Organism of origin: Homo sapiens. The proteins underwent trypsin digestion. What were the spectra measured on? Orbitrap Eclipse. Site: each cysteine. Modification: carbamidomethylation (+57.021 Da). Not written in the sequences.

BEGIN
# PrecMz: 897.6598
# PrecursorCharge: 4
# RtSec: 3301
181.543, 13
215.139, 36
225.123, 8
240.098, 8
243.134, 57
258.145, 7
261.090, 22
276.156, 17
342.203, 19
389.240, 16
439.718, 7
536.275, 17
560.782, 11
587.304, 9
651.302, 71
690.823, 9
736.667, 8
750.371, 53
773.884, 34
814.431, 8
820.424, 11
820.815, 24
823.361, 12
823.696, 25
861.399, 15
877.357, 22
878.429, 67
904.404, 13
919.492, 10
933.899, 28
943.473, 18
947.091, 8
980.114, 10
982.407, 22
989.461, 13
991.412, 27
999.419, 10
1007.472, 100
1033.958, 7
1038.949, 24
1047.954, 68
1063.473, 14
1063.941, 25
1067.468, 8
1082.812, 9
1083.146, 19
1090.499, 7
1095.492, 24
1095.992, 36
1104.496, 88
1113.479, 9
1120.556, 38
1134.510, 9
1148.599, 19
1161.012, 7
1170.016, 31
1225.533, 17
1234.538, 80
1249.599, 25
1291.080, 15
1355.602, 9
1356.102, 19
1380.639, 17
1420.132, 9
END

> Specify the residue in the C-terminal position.
Residue: lysine (K).

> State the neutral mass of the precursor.
3586.610 Da = 4 × (m/z − 1.00728).

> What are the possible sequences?
EIVPYNMAHNAEHEACDLLMEIEQVDM(ox)LEK
Confidence: 99%
Also possible: nothing close

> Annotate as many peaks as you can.
y2 = 276.156 | y3 = 389.240 | y4 = 536.275 | y5 = 651.302 | y6 = 750.371 | y7 = 878.429 | y7++ = 439.718 | y8 = 1007.472 | y9 = 1120.556 | y9++ = 560.782 | y10 = 1249.599 | y11 = 1380.639 | y11++ = 690.823 | y27+++ = 1082.812 | b2 = 243.134 | b3 = 342.203 | b16++ = 933.899 | b17++ = 991.412 | b18++ = 1047.954 | b19++ = 1104.496 | b19+++ = 736.667 | b20++ = 1170.016 | b21++ = 1234.538 | b21+++ = 823.361 | b22++ = 1291.080 | b23++ = 1355.602 | y2-H2O = 258.145 | y5-CH4SO = 587.304 | y7-CH4SO = 814.431 | y7-NH3 = 861.399 | y8-CH4SO = 943.473 | y8-H2O = 989.461 | b2-H2O = 225.123 | b17-H2O++ = 982.407 | b18-H2O++ = 1038.949 | b19-H2O++ = 1095.492 | b19-NH3++ = 1095.992 | b20-H2O++ = 1161.012 | b21-H2O++ = 1225.533 | a2 = 215.139 | internal ME = 261.090 | b21+++ isotope = 823.696 | y27+++ isotope = 1083.146 | b23++ isotope = 1356.102

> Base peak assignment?
The signal at m/z 1007.472 is annotated y8: the last 8 residues (EQVDMLEK), charge 1+.

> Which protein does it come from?
26S proteasome non-ATPase regulatory subunit 2 (PSMD2, Q13200), residues 190 to 219.